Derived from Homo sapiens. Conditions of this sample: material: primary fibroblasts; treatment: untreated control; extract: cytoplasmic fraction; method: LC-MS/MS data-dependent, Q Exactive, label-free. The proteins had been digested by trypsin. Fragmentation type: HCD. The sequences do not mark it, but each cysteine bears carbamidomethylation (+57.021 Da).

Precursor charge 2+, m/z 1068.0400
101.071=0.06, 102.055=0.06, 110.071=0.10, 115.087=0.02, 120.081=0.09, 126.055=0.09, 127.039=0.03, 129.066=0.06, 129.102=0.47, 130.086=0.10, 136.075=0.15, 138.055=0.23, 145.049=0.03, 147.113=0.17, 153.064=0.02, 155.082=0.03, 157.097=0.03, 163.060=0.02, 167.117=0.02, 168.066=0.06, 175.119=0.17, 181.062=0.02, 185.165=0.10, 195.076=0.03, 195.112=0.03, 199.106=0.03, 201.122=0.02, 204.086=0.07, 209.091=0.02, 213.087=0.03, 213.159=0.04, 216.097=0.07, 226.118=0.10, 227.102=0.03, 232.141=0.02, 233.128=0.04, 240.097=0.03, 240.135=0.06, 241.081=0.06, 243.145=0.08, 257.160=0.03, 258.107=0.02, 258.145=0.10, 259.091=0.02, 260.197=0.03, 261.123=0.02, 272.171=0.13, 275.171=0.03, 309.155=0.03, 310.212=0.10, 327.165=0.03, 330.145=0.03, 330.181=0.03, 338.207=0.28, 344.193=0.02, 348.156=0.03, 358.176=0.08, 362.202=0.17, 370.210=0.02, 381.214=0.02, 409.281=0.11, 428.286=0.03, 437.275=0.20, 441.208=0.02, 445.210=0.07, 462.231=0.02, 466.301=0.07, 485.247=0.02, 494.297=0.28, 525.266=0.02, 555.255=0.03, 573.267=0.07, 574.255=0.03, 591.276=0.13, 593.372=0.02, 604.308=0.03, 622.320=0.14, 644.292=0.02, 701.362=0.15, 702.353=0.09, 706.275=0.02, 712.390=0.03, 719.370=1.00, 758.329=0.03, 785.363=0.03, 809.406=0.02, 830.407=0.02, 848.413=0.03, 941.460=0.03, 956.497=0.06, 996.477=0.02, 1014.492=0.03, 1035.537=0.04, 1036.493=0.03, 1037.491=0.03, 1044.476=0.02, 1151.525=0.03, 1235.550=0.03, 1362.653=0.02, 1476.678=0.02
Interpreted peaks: 147.113 y1; 275.171 y2; 362.202 y3; 525.266 y4; 622.320 y5; 719.370 y6; 848.413 y7; 1036.493 y9; 1151.525 y10; 129.102 y1-18; 130.086 y1-17; 257.160 y2-18; 258.145 y2-17; 344.193 y3-18; 604.308 y5-18; 701.362 y6-18; 830.407 y7-18; 338.207 b3-18; 437.275 b4-18; 494.297 b5-18; 102.055 a1; 157.097 int VG; 167.117 int PP-28; 185.165 int IV-28; 195.112 int PP; 199.106 int EP-28; 209.091 int EP-18; 213.159 int IV; 216.097 int SQ; 227.102 int EP; 233.128 int PY-28; 243.145 int NK; 261.123 int PY; 330.145 int PYS-18; 348.156 int PYS; 358.176 int PPY; 370.210 int VGVN; 445.210 int PPYS; 573.267 int PPYSQ; 101.071 Q immonium; 136.075 Y immonium; 1037.491 y9+i
Interpretation: Q(+0.98)LIVGVNKMDSTEPPYSQK, more likely than not, 75% or QLIVGVN(+0.98)KMDSTEPPYSQK, less likely, 20%